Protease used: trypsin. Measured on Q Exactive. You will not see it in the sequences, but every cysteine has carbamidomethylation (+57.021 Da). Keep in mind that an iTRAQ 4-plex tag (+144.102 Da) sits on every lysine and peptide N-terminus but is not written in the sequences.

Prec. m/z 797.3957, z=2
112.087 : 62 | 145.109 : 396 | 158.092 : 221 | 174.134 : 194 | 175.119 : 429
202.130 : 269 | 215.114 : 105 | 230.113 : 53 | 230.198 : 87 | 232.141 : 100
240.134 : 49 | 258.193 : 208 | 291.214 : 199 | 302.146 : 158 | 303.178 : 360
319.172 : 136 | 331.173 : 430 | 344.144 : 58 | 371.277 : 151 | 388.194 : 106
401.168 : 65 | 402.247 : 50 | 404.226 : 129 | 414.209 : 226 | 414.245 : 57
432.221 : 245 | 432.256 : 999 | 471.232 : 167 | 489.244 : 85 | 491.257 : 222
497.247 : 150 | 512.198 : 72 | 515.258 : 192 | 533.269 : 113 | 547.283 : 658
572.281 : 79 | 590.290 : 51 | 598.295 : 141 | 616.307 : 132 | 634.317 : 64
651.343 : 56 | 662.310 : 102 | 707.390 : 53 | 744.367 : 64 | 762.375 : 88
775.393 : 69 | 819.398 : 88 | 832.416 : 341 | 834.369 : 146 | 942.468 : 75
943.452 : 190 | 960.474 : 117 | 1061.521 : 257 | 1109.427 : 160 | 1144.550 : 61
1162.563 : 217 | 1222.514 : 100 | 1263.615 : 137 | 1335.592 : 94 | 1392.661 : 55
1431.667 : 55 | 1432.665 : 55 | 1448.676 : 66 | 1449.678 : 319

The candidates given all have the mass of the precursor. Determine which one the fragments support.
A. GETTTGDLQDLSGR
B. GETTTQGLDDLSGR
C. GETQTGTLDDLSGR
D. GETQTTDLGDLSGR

The answer is B. Count the b and y ions that match: 15 for A, 20 for B, 15 for C and 13 for D.

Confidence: 99%
Matched peaks: R-NH3 immonium = 112.087, tag ion = 145.109, y1-NH3+ = 158.092, a1+ = 174.134, y1+ = 175.119, b1+ = 202.130, y2-NH3+ = 215.114, internal TQ = 230.113, y2+ = 232.141, y3-NH3+ = 302.146, a2+ = 303.178, y3+ = 319.172, b2+ = 331.173, internal LDD = 344.144, internal GLDD = 401.168, a3+ = 404.226, b3-H2O+ = 414.209, y4-H2O+ = 414.245, b3+ = 432.221, y4+ = 432.256, b4-H2O+ = 515.258, b4+ = 533.269, y5+ = 547.283, b5-H2O+ = 616.307, b5+ = 634.317, y6+ = 662.310, b6-H2O+ = 744.367, b6+ = 762.375, y7+ = 775.393, b7+ = 819.398, y8+ = 832.416, y9-H2O+ = 942.468, y9-NH3+ = 943.452, y9+ = 960.474, y10+ = 1061.521, y11-H2O+ = 1144.550, y11+ = 1162.563, y12+ = 1263.615, y13+ = 1392.661